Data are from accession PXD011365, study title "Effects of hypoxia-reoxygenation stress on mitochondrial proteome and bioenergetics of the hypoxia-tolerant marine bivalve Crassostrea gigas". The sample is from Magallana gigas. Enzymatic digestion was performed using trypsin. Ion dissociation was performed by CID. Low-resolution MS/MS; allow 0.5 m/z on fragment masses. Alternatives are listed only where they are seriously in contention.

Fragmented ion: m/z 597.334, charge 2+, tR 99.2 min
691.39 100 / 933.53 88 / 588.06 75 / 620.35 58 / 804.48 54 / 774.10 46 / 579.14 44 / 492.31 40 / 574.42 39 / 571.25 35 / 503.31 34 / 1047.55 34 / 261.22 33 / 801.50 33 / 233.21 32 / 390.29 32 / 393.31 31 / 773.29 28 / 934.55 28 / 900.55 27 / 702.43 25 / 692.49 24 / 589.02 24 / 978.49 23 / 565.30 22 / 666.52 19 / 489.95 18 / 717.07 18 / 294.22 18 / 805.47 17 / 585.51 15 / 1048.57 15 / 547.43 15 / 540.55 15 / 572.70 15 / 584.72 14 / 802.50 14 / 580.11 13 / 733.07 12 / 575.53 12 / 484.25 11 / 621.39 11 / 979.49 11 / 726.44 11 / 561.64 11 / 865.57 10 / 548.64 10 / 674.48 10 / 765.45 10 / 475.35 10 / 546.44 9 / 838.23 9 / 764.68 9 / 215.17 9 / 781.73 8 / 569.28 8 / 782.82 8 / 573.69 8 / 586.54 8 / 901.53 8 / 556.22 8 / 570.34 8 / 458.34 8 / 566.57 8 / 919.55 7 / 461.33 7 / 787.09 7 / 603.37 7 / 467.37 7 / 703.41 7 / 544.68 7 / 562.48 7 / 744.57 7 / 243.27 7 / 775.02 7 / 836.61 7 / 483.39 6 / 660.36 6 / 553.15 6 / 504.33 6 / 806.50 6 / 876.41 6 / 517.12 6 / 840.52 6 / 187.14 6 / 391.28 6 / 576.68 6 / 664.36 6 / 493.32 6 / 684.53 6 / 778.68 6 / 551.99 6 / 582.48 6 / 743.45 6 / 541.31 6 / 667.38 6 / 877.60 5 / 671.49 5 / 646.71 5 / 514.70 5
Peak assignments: 294.22 [y2 +M[+15.9949]K], 393.31 [y3 +V], 492.31 [y4 +V], 620.35 [y5 +Q], 691.39 [y6 +A], 804.48 [y7 +L], 933.53 [y8 +E], 467.37 [y8++], 261.22 [b2 +LF], 390.29 [b3 +E], 503.31 [b4 +L], 574.42 [b5 +A], 702.43 [b6 +Q], 801.50 [b7 +V], 900.55 [b8 +V], 1047.55 [b9 +M[+15.9949]], 603.37 [y5-NH3], 243.27 [b2-H2O], 233.21 [a2], 475.35 [a4], 588.06 [p-H2O++], 391.28 [b3 M+1], 493.32 [y4 M+1], 504.33 [b4 M+1], 575.53 [b5 M+1], 621.39 [y5 M+1], 692.49 [y6 M+1], 703.41 [b6 M+1], 802.50 [b7 M+1], 805.47 [y7 M+1], 901.53 [b8 M+1], 934.55 [y8 M+1], 1048.57 [b9 M+1]
Putative IDs:
1) LFELAQVVM[+15.9949]K (99%)
Chemical formula: C55H92N12O15S
Theoretical neutral mass: 1192.6526 Da
Cleavages seen: 8 of 9
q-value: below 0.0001
Order not fixed by the main ion series: L1-F2